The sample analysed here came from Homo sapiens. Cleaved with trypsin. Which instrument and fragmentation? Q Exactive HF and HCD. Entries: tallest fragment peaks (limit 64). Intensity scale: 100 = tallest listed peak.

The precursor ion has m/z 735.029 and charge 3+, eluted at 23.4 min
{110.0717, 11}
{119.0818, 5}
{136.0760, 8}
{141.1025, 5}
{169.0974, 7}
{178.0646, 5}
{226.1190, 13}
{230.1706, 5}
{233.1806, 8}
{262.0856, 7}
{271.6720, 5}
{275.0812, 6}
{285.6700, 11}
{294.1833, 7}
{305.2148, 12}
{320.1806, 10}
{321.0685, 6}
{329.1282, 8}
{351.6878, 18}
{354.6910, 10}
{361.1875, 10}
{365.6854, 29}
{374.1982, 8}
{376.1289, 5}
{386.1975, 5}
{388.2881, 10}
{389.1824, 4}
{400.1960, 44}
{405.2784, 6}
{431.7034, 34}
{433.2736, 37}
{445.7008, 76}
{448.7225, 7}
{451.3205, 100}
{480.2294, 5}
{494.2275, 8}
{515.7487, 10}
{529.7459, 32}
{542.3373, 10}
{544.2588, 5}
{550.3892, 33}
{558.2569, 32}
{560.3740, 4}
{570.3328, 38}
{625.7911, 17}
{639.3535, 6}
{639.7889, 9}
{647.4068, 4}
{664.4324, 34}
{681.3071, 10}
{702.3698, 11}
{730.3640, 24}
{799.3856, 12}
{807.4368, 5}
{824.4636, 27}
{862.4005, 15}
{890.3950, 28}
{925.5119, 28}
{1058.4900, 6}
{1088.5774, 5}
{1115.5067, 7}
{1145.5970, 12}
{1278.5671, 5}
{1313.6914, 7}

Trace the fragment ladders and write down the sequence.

The precursor is at m/z 735.029, its charge is 3+, and its neutral mass is 2202.065 Da.

Take water plus a proton (19.018) as the start and read the y series from the C-terminus:
y1 451.3205: +432.3027 = K(+304.21)
y2 550.3892: +99.0687 = V
y3 664.4324: +114.0432 = N
y4 824.4636: +160.0312 = C(+57.02)
y5 925.5119: +101.0483 = T
y6 1088.5774: +163.0655 = Y
y7 1145.5970: +57.0196 = G
y9 1313.6914: +168.0944 = a gap consistent with A + P
MH+ minus the last y ion: 889.38 = an open gap

From a start of one proton (1.007), the b ions read from the N-terminal end:
b1 433.2736: +432.2663 = Q with the terminal +304.21
b2 570.3328: +137.0592 = H
b3 730.3640: +160.0312 = C(+57.02)
b4 890.3950: +160.0310 = C(+57.02)
b6 1058.4900: +168.0950 = a gap consistent with A + P
b7 1115.5067: +57.0167 = G
b8 1278.5671: +163.0604 = Y

Combined: [TMTpro]-QHC[Carbamidomethyl]C[Carbamidomethyl](168.0950 Da)GYTC[Carbamidomethyl]NVK[TMTpro]. These steps give only the mass of each gap.

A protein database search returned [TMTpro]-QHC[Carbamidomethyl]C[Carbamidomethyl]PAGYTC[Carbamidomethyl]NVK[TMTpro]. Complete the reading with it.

PA weighs 168.090, for the gap of 168.0950.
The peptide's calculated mass is 2202.063 Da.

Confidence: 0.99
What each peak is:
| m/z | ion |
|---|---|
| 110.0717 | imm. H |
| 136.0760 | imm. Y |
| 141.1025 | int(PA-CO) |
| 169.0974 | int(PA) |
| 226.1190 | int(PAG) |
| 262.0856 | int(TC[Carbamidomethyl]) |
| 275.0812 | int(C[Carbamidomethyl]N) |
| 285.6700 | b2²⁺ |
| 305.2148 | intact tag |
| 321.0685 | int(C[Carbamidomethyl]C[Carbamidomethyl]) |
| 329.1282 | int(C[Carbamidomethyl]PA) |
| 365.6854 | b3²⁺ |
| 376.1289 | int(TC[Carbamidomethyl]N) |
| 389.1824 | int(PAGY) |
| 405.2784 | a1 |
| 433.2736 | b1 |
| 445.7008 | b4²⁺ |
| 451.3205 | y1 |
| 494.2275 | b5²⁺ |
| 529.7459 | b6²⁺ |
| 542.3373 | a2 |
| 550.3892 | y2 |
| 558.2569 | b7²⁺ |
| 570.3328 | b2 |
| 639.7889 | b8²⁺ |
| 647.4068 | y3-NH3 |
| 664.4324 | y3 |
| 681.3071 | b9-H2O²⁺ |
| 702.3698 | a3 |
| 730.3640 | b3 |
| 807.4368 | y4-NH3 |
| 824.4636 | y4 |
| 862.4005 | a4 |
| 890.3950 | b4 |
| 925.5119 | y5 |
| 1058.4900 | b6 |
| 1088.5774 | y6 |
| 1115.5067 | b7 |
| 1145.5970 | y7 |
| 1278.5671 | b8 |
| 1313.6914 | y9 |